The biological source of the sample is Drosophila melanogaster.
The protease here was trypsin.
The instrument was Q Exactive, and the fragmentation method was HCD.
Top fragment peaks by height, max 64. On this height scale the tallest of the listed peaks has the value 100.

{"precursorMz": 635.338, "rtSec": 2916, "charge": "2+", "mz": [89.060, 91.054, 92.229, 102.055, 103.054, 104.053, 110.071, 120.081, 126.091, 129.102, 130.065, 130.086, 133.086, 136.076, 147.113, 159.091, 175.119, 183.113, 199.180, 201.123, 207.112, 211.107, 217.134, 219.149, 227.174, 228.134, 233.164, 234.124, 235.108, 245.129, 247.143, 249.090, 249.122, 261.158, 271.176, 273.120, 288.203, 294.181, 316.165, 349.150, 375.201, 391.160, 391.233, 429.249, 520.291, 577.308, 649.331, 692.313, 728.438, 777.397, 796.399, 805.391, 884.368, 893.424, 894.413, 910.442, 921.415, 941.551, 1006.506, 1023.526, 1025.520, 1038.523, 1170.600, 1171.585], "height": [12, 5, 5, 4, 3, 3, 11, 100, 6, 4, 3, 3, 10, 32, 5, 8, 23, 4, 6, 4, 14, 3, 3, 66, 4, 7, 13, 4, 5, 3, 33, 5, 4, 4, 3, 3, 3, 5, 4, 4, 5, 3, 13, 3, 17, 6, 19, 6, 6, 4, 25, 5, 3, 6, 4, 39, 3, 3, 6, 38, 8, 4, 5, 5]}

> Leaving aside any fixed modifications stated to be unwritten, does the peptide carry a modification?
Nope.

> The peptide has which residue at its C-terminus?
R (arginine).

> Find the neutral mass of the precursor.
Taking the proton mass 1.00728 off the m/z and then multiplying by 2 gives 1268.661 Da.

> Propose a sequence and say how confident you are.
VFLNFETMLR
Confidence: 0.99

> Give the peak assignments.
120.08 [F immonium]; 219.15 [a2]; 910.44 [y7]; 1023.53 [y8]; 247.14 [b2]; 796.40 [y6]; 175.12 [y1]; 649.33 [y5]; 520.29 [y4]; 233.16 [internal FL-CO]; 228.13 [internal LN]; 893.42 [y7-NH3]; 1006.51 [y8-NH3]; 1170.60 [y9]; 375.20 [internal FLN]; 102.06 [E immonium]; 316.17 [y5-H2O²⁺]; 261.16 [internal FL]; 288.20 [y2]; 104.05 [M immonium]; 245.13 [internal ML]; 271.18 [y2-NH3]; 391.16 [internal NFE]